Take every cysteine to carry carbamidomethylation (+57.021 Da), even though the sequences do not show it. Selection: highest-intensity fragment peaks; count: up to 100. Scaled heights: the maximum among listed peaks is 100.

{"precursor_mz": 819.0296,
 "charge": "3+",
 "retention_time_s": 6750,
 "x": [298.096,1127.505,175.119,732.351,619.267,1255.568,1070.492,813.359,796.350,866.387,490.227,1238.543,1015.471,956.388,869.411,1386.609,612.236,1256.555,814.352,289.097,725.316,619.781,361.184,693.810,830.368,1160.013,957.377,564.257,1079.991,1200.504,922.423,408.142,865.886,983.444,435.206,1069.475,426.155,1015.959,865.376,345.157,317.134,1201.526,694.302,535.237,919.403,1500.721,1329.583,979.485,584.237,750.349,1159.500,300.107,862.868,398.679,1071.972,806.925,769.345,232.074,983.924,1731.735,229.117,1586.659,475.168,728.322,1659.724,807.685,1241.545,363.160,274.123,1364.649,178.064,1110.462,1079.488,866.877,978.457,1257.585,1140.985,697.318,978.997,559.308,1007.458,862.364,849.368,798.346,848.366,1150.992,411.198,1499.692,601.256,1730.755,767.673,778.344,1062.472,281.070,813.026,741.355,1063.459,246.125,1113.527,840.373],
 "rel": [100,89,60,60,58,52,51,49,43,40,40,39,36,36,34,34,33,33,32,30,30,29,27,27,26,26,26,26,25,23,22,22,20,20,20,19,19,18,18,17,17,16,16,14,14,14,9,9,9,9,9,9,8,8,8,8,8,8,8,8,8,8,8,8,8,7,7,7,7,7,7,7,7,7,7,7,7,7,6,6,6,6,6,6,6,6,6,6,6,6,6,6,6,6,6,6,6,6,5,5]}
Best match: HCQWLACLMQGSNHLEEADR 99%
Chemical formula: C101H155N33O33S3 | Calculated mass: 2454.0627 Da | Bond coverage: 18 of 19 | Protein's organism: Homo sapiens | Observed mass: 2454.067 Da | Stretches of unproven order: A18-D19
Annotated peaks: 175.12 = y1+, 361.18 = y3+, 490.23 = y4+, 619.27 = y5+, 732.35 = y6+, 869.41 = y7+, 435.21 = y7++, 983.44 = y8+, 1070.49 = y9+, 1127.51 = y10+, 564.26 = y10++, 1255.57 = y11+, 1386.61 = y12+, 693.81 = y12++, 1499.69 = y13+, 750.35 = y13++, 1659.72 = y14+, 830.37 = y14++, 1730.76 = y15+, 865.89 = y15++, 922.42 = y16++, 1015.47 = y17++, 1079.49 = y18++, 1159.50 = y19++, 298.10 = b2+, 426.16 = b3+, 612.24 = b4+, 725.32 = b5+, 363.16 = b5++, 796.35 = b6+, 398.68 = b6++, 956.39 = b7+, 1069.48 = b8+, 535.24 = b8++, 1200.50 = b9+, 1586.66 = b13+, 862.36 = b14++, 1140.99 = b19++, 601.26 = y5-H2O+, 1110.46 = y10-NH3+, 1238.54 = y11-NH3+, 619.78 = y11-NH3++, 741.36 = y13-H2O++, 1150.99 = y19-NH3++, 408.14 = b3-H2O+, 778.34 = b6-H2O+, 584.24 = a4+, 813.03 = p-H2O+++, 813.36 = p-NH3+++, 232.07 = int(AC), 246.13 = int(CL-CO), 274.12 = int(CL), 289.10 = int(CQ), 345.16 = int(LAC), 862.87 = b14++ M+1, 866.39 = y15++ M+1

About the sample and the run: The biological material was derived from Homo sapiens. The sample: strain: LoVo. Proteolytic enzyme: trypsin. Tandem mass spectra were obtained by HCD.